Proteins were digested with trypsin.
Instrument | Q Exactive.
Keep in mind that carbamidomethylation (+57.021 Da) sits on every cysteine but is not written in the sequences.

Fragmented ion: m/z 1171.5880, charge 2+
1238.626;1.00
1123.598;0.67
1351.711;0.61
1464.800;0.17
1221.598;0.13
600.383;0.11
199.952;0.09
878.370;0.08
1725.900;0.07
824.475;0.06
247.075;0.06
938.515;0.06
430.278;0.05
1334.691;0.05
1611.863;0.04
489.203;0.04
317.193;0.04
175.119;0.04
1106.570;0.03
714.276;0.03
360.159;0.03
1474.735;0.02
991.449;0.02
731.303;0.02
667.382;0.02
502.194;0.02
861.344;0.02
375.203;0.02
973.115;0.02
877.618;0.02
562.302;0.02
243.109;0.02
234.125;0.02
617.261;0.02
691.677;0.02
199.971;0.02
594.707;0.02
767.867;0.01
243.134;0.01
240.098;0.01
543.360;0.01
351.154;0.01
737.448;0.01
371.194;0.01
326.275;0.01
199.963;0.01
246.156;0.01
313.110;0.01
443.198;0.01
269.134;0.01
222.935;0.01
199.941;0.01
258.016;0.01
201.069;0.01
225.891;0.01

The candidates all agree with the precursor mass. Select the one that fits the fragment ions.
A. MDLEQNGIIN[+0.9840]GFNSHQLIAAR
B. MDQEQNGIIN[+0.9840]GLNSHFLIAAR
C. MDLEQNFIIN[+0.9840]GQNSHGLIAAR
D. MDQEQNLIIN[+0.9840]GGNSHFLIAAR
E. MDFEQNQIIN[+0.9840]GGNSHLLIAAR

Answer: C (MDLEQNFIIN[+0.9840]GQNSHGLIAAR). The counts of b and y ions that match are 12 for A, 6 for B, 23 for C, 6 for D and 6 for E.

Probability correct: 0.99
Explained peaks: 1238.626: y12; 1123.598: y11; 1351.711: y13; 1464.800: y14; 1221.598: y12-17; 600.383: y6; 878.370: b7; 1725.900: y16; 824.475: y8; 247.075: b2; 938.515: y9; 430.278: y4; 1334.691: y13-17; 1611.863: y15; 489.203: b4; 317.193: y3; 175.119: y1; 1106.570: y11-17; 714.276: b6-17; 360.159: b3; 991.449: b8; 731.303: b6; 861.344: b7-17; 375.203: internal NFI; 562.302: y11(2+); 243.109: internal QN; 617.261: b5; 243.134: internal LE; 543.360: y5; 737.448: y7; 371.194: internal LEQ; 246.156: y2